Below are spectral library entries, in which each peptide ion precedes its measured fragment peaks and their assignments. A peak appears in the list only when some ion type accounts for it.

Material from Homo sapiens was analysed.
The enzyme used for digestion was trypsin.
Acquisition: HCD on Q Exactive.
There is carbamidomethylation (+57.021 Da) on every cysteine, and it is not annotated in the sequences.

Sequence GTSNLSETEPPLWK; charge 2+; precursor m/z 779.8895
129.10 | 22.10 [y1-H2O]
130.09 | 14.36 [y1-NH3]
147.11 | 25.51 [y1]
159.08 | 13.73 [b2]
159.09 | 39.34 [immonium W]
228.10 | 16.10 [b3-H2O]
333.19 | 20.14 [y2]
342.14 | 14.32 [b4-H2O]
446.27 | 20.62 [y3]
543.33 | 13.75 [y4]
640.38 | 100.00 [y5]
1086.54 | 41.61 [y9]
ID confidence: 0.99

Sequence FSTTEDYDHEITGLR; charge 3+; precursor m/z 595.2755
136.08 | 100.00 [immonium Y]
175.12 | 75.91 [y1]
207.11 | 68.21 [a2]
235.11 | 52.97 [b2]
345.22 | 22.58 [y3]
413.23 | 34.63 [y7 2+]
446.27 | 44.55 [y4]
470.74 | 22.57 [y8 2+]
559.36 | 60.05 [y5]
609.79 | 27.94 [y10 2+]
610.29 | 27.97 [y10 2+ M+1]
665.31 | 23.04 [y11-H2O 2+]
674.31 | 28.33 [y11 2+]
688.40 | 66.25 [y6]
724.83 | 43.86 [y12 2+]
775.36 | 27.58 [y13 2+]
825.46 | 86.81 [y7]
940.48 | 52.09 [y8]
1103.54 | 32.36 [y9]
1218.56 | 25.86 [y10]
1219.57 | 26.97 [y10 M+1]
ID confidence: 0.99